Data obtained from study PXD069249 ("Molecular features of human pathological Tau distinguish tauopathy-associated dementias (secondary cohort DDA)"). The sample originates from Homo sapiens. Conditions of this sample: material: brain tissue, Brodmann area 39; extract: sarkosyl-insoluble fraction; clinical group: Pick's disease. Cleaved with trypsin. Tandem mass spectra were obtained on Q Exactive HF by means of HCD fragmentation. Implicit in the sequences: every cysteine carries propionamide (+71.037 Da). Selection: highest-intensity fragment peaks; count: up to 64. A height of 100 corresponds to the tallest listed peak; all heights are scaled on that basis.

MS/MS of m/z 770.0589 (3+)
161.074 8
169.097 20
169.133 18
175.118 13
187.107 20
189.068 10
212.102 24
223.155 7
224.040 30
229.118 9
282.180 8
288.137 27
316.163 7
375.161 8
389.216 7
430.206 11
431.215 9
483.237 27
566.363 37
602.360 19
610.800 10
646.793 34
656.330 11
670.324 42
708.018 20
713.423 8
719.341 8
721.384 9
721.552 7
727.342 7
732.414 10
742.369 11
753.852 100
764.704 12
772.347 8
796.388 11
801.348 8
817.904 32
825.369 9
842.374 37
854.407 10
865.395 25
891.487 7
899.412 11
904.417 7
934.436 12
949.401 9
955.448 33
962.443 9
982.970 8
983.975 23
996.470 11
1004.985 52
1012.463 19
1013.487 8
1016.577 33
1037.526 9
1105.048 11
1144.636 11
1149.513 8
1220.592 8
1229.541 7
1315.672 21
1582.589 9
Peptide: VSLPNYPAIPSDATLEVQSLR plus a potassium ion in place of a proton (+37.956 Da), site not determined, tentative
Precursor neutral mass: 2307.155 Da
Fragment annotation:
ion	m/z
b2-H2O	169.097
y1	175.118
b2	187.107
b3-H2O	282.180
y5	602.360
b6-H2O	656.330
y18+++	670.324
y19+++	708.018
y15++	817.904
y18-NH3++	996.470
y18++	1004.985
y9	1016.577
y20++	1105.048